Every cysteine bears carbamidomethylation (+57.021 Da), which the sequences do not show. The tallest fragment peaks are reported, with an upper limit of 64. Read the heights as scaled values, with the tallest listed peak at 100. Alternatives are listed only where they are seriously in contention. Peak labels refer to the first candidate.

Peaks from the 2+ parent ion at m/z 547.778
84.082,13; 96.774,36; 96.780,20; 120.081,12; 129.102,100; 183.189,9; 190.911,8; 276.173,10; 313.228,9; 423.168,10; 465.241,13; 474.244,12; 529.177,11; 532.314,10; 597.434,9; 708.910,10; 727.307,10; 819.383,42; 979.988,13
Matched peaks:
84.082: imm(K-17)
120.081: imm(F)
129.102: y1-18
276.173: b2
465.241: y9-18^2+
474.244: y9^2+
532.314: y5
819.383: y8
First choice: FKGDDGKAEK
Estimated confidence: strong, 90%
Alternatives: none in contention
Chemical formula: C47H75N13O17 | Monoisotopic mass: 1093.5404 Da | Explained intensity: 59% | Bond coverage: 3 of 9 | Organism: Escherichia coli | Order not fixed by the main ion series: G3-D5, G6-K10

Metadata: Organisms in this study: Escherichia coli and Bacillus subtilis subsp. subtilis 6051-HGW. Benchmark for protein-based stable isotope probing: Escherichia coli and Bacillus subtilis pure cultures were grown to saturation labeling with glucose in which 0 to 10% was replaced by single-carbon labeled 13C2 glucose (eight levels, triplicate cultures). Proteomes were measured to test algorithms estimating 13C content of peptides. Experimental condition: strain: K12; material: cells; medium: M9 minimal medium with glucose; treatment: glucose-2-13C labeling; dose: 0% 13C2 glucose (natural abundance). The digest was prepared with trypsin. MS2 spectra: HCD, acquired on Q Exactive Plus.